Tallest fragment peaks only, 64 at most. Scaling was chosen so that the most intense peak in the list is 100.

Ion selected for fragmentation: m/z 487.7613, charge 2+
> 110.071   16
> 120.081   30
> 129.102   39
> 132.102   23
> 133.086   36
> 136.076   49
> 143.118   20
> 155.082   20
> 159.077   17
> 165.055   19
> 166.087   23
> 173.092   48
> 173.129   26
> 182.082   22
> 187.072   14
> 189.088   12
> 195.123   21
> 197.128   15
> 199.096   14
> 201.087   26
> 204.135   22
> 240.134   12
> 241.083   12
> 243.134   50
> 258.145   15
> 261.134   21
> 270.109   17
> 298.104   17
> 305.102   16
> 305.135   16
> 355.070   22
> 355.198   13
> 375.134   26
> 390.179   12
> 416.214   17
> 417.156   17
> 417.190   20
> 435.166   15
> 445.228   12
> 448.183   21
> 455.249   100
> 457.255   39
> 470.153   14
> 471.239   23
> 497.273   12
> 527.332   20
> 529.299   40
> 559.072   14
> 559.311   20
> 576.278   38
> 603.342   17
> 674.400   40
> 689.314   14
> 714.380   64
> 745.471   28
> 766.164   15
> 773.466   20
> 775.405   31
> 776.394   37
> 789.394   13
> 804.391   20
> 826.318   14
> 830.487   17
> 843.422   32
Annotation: 132.10 = y1 | 559.31 = y5 | 258.15 = b2 | 416.21 = b4 | 529.30 = b5 | 714.38 = b7 | 843.42 = b8 | 243.13 = y2-H2O | 240.13 = b2-H2O
Peptide call: KEASIGQEL
P(correct): 0.95
Elemental formula: C41H71N11O16
Calculated mass: 973.5080 Da
Matched intensity: 18%
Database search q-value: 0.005
Protein match: Zinc finger protein 562 (ZNF562, Q6V9R5)
Residues: 167-175
Species: Homo sapiens
Order taken from the database: K1-E2, A3-S4, G6-Q7

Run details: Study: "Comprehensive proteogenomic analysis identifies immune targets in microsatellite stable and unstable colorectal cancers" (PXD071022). Derived from Homo sapiens. Sample details: material: primary tumor tissue (sigmoid colon); clinical group: colon adenocarcinoma; extract: HLA class I peptides (W6/32 immunoprecipitation). Undigested sample; no protease applied. Spectra from Orbitrap Ascend.